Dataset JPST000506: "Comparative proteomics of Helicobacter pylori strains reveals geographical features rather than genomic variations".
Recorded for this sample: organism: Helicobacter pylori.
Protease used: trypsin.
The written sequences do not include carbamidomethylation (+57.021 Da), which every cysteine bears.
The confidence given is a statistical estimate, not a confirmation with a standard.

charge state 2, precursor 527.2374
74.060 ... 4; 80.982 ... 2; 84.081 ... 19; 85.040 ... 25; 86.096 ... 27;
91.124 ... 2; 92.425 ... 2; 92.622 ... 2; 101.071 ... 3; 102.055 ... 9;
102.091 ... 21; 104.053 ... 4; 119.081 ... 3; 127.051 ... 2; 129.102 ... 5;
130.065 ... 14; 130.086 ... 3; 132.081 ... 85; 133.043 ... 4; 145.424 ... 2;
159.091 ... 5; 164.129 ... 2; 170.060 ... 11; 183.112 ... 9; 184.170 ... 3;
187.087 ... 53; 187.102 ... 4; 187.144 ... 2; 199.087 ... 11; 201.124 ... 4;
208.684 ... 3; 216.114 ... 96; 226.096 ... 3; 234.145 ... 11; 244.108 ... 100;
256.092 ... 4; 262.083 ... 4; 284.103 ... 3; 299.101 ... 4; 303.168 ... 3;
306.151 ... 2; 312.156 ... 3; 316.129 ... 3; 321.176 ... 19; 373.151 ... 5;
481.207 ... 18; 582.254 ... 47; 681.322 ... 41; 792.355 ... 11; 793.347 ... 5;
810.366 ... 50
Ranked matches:
1. GWEVTCSSK, probability 0.99
Error: +0.5 ppm | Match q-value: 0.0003
Annotation:
74.060 ... 4 "T immonium"; 80.982 ... 2 "?"; 84.081 ... 19 "K-NH3 immonium"; 85.040 ... 25 "?"; 86.096 ... 27 "?";
91.124 ... 2 "?"; 92.425 ... 2 "?"; 92.622 ... 2 "?"; 101.071 ... 3 "?"; 102.055 ... 9 "E immonium";
102.091 ... 21 "?"; 104.053 ... 4 "?"; 119.081 ... 3 "?"; 127.051 ... 2 "?"; 129.102 ... 5 "y1-H2O";
130.065 ... 14 "?"; 130.086 ... 3 "y1-NH3"; 132.081 ... 85 "?"; 133.043 ... 4 "C(cam) immonium"; 145.424 ... 2 "?";
159.091 ... 5 "W immonium"; 164.129 ... 2 "?"; 170.060 ... 11 "?"; 183.112 ... 9 "int VT-H2O"; 184.170 ... 3 "?";
187.087 ... 53 "?"; 187.102 ... 4 "?"; 187.144 ... 2 "?"; 199.087 ... 11 "?"; 201.124 ... 4 "int VT";
208.684 ... 3 "?"; 216.114 ... 96 "a2"; 226.096 ... 3 "b2-H2O"; 234.145 ... 11 "y2"; 244.108 ... 100 "b2";
256.092 ... 4 "?"; 262.083 ... 4 "int TC"; 284.103 ... 3 "?"; 299.101 ... 4 "?"; 303.168 ... 3 "y3-H2O";
306.151 ... 2 "?"; 312.156 ... 3 "?"; 316.129 ... 3 "int WE"; 321.176 ... 19 "y3"; 373.151 ... 5 "b3";
481.207 ... 18 "y4"; 582.254 ... 47 "y5"; 681.322 ... 41 "y6"; 792.355 ... 11 "y7-H2O"; 793.347 ... 5 "y7-NH3";
810.366 ... 50 "y7"